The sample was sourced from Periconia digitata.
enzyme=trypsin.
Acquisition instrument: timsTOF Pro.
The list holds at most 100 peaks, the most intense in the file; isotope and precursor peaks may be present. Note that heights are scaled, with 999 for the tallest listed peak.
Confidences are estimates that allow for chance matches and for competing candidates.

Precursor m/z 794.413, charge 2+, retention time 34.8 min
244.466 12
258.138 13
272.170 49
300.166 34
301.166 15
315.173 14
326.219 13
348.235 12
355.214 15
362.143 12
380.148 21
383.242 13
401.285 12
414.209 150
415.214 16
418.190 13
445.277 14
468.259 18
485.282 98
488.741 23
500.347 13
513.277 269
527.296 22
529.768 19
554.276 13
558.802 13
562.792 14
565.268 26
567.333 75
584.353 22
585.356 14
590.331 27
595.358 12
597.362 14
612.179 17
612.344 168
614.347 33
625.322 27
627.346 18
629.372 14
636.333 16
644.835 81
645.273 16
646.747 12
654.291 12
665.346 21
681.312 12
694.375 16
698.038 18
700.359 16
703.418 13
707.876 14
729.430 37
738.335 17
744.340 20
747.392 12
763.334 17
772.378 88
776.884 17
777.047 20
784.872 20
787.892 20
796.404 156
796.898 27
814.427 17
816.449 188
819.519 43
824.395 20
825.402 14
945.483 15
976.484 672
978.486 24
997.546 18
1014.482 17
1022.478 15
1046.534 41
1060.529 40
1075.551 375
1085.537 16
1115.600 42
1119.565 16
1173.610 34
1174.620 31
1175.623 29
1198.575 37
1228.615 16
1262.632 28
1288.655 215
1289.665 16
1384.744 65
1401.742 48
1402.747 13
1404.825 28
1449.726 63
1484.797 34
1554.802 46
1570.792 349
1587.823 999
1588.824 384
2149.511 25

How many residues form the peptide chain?
Residues: 13.

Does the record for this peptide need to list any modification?
Yes, the peptide has carbamidomethylation on C6.

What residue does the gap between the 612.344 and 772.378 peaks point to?
The distance between the peaks is 160.034, which fits the residue mass of cysteine (C) with carbamidomethylation, 160.031.

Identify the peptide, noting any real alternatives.
WLNVVC(cam)SNDVLIR
Certainty: near certain, 99%

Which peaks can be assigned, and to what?
401.285 = y3, 500.347 = y4, 729.430 = y6, 816.449 = y7, 976.484 = y8, 488.741 = y8^2+, 1075.551 = y9, 1288.655 = y11, 644.835 = y11^2+, 1401.742 = y12, 300.166 = b2, 414.209 = b3, 513.277 = b4, 612.344 = b5, 772.378 = b6, 597.362 = y5-H2O, 529.768 = y9-NH3^2+, 636.333 = y11-NH3^2+, 272.170 = a2, 485.282 = a4, 584.353 = a5, 1587.823 = p, 301.166 = b2 13C, 415.214 = b3 13C, 585.356 = a5 13C, 1289.665 = y11 13C, 1402.747 = y12 13C, 1588.824 = p 13C

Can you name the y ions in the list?
y3, y4, y6, y7, y8, y9, y11 and y12.

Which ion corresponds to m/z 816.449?
m/z: 816.449 | Ion: y7 | Description: the last 7 residues (SNDVLIR), charge 1+